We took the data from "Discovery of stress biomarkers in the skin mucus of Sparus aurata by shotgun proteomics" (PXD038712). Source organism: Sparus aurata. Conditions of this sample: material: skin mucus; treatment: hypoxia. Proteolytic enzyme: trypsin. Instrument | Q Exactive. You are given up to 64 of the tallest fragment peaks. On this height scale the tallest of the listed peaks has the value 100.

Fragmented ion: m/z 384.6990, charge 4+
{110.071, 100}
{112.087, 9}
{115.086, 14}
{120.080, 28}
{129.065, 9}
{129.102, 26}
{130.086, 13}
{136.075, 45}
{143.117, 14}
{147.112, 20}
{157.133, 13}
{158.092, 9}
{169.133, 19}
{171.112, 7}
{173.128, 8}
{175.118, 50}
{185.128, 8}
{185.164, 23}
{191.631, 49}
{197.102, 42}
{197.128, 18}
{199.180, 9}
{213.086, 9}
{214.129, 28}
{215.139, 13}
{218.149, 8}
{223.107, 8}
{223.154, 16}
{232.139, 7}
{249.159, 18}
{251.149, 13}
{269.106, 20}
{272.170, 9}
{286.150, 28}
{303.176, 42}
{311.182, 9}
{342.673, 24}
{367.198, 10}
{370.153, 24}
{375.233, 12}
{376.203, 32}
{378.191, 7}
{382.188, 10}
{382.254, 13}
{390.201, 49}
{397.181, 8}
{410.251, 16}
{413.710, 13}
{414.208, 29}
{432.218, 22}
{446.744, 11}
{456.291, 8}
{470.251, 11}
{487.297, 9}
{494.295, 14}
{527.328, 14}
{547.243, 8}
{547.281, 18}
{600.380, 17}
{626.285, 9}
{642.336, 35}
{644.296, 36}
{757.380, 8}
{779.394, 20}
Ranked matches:
  GRPVTMHIPDEQR (almost certain, 99%)
Modifications: none
Elemental formula: C64H106N22O20S
Calculated monoisotopic mass: 1534.7674 Da
Intensity explained: 56%
Cleavages seen: 10 of 12
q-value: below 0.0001
Protein's organism: Sparus aurata
Neutral mass: 1534.767 Da
Order not fixed by the main ion series: G1-R2, T5-M6
Peak labels:
m/z 110.071: imm H
m/z 112.087: imm R-17
m/z 158.092: y1-17
m/z 169.133: int PV-28
m/z 175.118: y1
m/z 197.102: b2-17
m/z 197.128: int PV
m/z 213.086: int PD
m/z 214.129: b2
m/z 223.154: int HI-28
m/z 251.149: int HI
m/z 269.106: int MH
m/z 286.150: y2-17
m/z 303.176: y2
m/z 311.182: b3
m/z 370.153: int TMH
m/z 382.188: int MHI
m/z 382.254: a4
m/z 390.201: b7^2
m/z 410.251: b4
m/z 414.208: y3-18
m/z 432.218: y3
m/z 446.744: b8^2
m/z 547.243: y4
m/z 626.285: y5-18
m/z 642.336: b6
m/z 644.296: y5
m/z 757.380: y6
m/z 779.394: b7